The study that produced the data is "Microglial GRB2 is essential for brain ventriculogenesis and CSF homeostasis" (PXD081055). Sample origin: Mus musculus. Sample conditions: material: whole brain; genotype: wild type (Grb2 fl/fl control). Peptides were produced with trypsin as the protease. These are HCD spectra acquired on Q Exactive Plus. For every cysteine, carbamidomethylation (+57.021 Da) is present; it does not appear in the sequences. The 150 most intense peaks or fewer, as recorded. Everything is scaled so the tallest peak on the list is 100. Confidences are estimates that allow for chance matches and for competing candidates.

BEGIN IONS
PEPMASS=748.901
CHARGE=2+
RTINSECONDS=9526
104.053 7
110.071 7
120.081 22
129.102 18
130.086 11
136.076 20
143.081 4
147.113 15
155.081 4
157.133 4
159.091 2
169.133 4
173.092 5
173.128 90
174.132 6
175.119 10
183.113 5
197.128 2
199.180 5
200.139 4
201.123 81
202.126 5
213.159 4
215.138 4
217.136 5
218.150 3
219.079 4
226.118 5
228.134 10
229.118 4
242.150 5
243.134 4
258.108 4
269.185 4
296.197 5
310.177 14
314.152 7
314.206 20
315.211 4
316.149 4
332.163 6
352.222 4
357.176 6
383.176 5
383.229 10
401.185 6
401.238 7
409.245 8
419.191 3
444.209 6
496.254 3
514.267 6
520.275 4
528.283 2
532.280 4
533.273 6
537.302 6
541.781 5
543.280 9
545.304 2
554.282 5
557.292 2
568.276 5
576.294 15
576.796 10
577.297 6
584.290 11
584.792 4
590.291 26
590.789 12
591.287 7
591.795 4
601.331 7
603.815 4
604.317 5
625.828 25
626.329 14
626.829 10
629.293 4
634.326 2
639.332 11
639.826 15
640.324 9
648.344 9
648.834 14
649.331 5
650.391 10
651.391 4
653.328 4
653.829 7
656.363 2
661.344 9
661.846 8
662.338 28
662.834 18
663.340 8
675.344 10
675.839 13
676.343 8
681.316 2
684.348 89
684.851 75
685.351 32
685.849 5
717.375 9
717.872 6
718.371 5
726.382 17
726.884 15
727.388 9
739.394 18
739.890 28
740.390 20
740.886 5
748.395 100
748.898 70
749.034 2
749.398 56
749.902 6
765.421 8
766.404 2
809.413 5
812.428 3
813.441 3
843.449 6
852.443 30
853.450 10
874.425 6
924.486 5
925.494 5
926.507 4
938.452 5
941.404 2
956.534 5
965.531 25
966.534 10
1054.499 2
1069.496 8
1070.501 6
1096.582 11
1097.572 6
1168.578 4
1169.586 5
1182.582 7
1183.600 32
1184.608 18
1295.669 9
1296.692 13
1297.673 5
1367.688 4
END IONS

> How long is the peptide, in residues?
Number of residues: 13.

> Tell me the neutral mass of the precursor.
1495.787 Da, which is the difference m/z − 1.00728 multiplied by 2.

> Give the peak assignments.
147.113	y1 +K
310.177	y2 +Y
409.245	y3 +V
537.302	y4 +Q
650.391	y5 +L
765.421	y6 +D
852.443	y7 +S
965.531	y8 +L
1096.582	y9 +M
1183.600	y10 +S
1296.692	y11 +L
201.123	b2 +SL
314.206	b3 +L
401.238	b4 +S
532.280	b5 +M
129.102	y1-H2O
130.086	y1-NH3
520.275	y4-NH3
183.113	b2-H2O
296.197	b3-H2O
383.229	b4-H2O
514.267	b5-H2O
173.128	a2
739.890	prec-H2O++
200.139	internal QV-CO
219.079	internal SM
228.134	internal QV
229.118	internal DL
242.150	internal LQ
314.152	internal LSM-H2O
316.149	internal LSD
332.163	internal LSM
357.176	internal DLQ
444.209	internal SDLQ
104.053	imm M
136.076	imm Y
174.132	a2 13C
202.126	b2 13C
315.211	b3 13C
651.391	y5 13C
740.390	prec-H2O++ 13C
740.886	prec-H2O++ 13C2
853.450	y7 13C
966.534	y8 13C
1184.608	y10 13C

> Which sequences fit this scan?
SLLSMLSDLQVYK
Confidence: 90%

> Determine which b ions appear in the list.
b2, b3, b4 and b5.